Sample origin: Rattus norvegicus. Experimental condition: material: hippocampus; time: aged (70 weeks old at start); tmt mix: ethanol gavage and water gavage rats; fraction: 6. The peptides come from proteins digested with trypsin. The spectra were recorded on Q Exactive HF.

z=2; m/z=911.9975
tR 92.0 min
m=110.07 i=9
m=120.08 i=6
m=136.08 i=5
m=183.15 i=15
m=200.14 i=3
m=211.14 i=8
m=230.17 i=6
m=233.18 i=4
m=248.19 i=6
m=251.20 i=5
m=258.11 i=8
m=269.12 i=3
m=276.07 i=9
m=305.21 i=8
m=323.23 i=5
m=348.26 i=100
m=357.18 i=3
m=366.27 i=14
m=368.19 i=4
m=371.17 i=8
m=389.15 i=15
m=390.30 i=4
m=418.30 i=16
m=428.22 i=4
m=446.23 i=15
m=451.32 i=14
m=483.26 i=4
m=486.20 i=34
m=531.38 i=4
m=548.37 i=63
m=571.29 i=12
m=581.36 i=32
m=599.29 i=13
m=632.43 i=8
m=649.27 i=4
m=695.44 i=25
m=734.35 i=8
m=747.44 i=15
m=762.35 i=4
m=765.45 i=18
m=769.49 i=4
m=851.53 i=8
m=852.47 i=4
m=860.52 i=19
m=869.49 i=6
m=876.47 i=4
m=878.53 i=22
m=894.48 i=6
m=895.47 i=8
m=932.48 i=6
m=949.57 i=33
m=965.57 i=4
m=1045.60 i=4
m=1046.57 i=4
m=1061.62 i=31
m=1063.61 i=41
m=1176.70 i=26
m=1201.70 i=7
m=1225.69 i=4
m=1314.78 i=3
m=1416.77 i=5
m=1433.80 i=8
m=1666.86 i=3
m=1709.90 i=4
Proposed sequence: (+304.21)-LYPSLANIQEVSAN (99%)
Molecular formula: C75[13C]7H132N18[15N]2O26 | Share of listed intensity explained: 33% | Bonds covered: 8 of 13 | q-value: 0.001 | Protein's organism: Rattus norvegicus | Neutral mass: 1821.980 Da | Peptide ends: one end was not made by the enzyme | Residues the ladder does not order: P3-S4, Q9-E10, V11-N14
Annotation: 1063.61 -> b7, 949.57 -> b6, 581.36 -> b2, 1176.70 -> b8, 878.53 -> b5, 860.52 -> b5-H2O, 765.45 -> b4, 418.30 -> b1, 747.44 -> b4-H2O, 1433.80 -> b10, 305.21 -> whole tag, 1416.77 -> b10-NH3, 136.08 -> Imm-Y, 483.26 -> int(PSLAN), 390.30 -> a1, 1045.60 -> b7-H2O, 357.18 -> int(QEV)